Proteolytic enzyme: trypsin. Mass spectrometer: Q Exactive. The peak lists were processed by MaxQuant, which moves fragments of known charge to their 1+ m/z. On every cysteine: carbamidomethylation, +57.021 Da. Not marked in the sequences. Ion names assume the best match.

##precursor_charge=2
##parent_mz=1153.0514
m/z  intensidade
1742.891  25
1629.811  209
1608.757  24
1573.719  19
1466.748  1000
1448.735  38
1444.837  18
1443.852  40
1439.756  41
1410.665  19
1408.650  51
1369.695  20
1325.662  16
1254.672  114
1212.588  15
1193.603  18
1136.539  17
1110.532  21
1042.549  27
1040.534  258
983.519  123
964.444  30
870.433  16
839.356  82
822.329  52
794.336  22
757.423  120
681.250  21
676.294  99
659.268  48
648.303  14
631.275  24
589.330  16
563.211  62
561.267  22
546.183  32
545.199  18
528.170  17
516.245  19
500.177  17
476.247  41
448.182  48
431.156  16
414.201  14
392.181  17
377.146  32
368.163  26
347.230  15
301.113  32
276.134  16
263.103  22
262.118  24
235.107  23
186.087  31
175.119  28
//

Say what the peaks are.
175.119 (y_1); 186.087 (int(NA)); 235.107 (a_2); 262.118 (int(FN)); 263.103 (b_2); 301.113 (int(NAD)); 377.146 (b_3); 392.181 (int(DLY)); 414.201 (int(NADL)); 431.156 (b_4-NH3); 448.182 (b_4); 476.247 (y_4); 545.199 (b_5-H2O); 546.183 (b_5-NH3); 563.211 (b_5); 589.330 (y_5); 648.303 (a_6); 659.268 (b_6-NH3); 676.294 (b_6); 757.423 (y_7); 822.329 (b_7-NH3); 839.356 (b_7); 983.519 (y_9); 1040.534 (y_10); 1254.672 (y_12); 1369.695 (y_13); 1448.735 (y_14-H2O); 1466.748 (y_14); 1629.811 (y_15); 1742.891 (y_16)

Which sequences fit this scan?
DFNADLYPDTLGPEPAITAER, near certain, 99%

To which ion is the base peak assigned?
What appears at m/z 1466.748 is y_14, namely the last 14 residues (PDTLGPEPAITAER), charge 1+.